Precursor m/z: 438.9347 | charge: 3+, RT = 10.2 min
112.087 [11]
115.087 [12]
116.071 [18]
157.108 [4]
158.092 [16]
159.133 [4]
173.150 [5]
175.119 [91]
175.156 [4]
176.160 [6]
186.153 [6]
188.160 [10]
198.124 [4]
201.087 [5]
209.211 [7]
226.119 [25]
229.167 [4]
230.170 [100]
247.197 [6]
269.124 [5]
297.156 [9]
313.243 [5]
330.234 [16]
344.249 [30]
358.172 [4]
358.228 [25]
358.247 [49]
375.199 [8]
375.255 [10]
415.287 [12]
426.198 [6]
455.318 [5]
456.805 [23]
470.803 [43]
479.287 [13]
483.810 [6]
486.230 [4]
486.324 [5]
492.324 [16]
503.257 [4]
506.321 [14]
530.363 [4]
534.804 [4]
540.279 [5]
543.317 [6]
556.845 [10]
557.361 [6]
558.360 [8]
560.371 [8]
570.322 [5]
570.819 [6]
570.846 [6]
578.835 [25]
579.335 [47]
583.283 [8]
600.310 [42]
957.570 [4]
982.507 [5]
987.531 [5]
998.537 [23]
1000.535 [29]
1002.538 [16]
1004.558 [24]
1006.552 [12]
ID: (tmt)-QK(tmt)PQAER
Estimated confidence: almost certain, 99%
Lower-ranked matches: none close
Calculated mass: 1313.7821 Da | Explained intensity: 50% | Cleavages seen: 6 of 6 | Source protein: Elongation factor 1-gamma (EEF1G, P26641) | Precursor neutral mass: 1313.782 Da
Peak identities: [(175.119, "y(1)"), (375.199, "y(3)"), (503.257, "y(4)"), (600.310, "y(5)"), (957.570, "y(6)"), (479.287, "y(6)^2"), (358.228, "b(1)"), (358.247, "b(2)^2"), (470.803, "b(4)^2"), (506.321, "b(5)^2"), (570.846, "b(6)^2"), (157.108, "y(1)-18"), (158.092, "y(1)-17"), (358.172, "y(3)-17"), (486.230, "y(4)-17"), (583.283, "y(5)-17"), (330.234, "a(1)"), (297.156, "int. PQA"), (426.198, "int. PQAE"), (112.087, "immonium R-17"), (230.170, "cleaved tag")]

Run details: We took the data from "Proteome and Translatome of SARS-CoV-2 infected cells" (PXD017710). Biological source: Homo sapiens. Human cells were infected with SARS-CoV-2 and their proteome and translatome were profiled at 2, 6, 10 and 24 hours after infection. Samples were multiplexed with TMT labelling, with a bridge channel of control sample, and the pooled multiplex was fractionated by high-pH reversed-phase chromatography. enzyme=trypsin. Instrument: Q Exactive HF (fragmentation by HCD).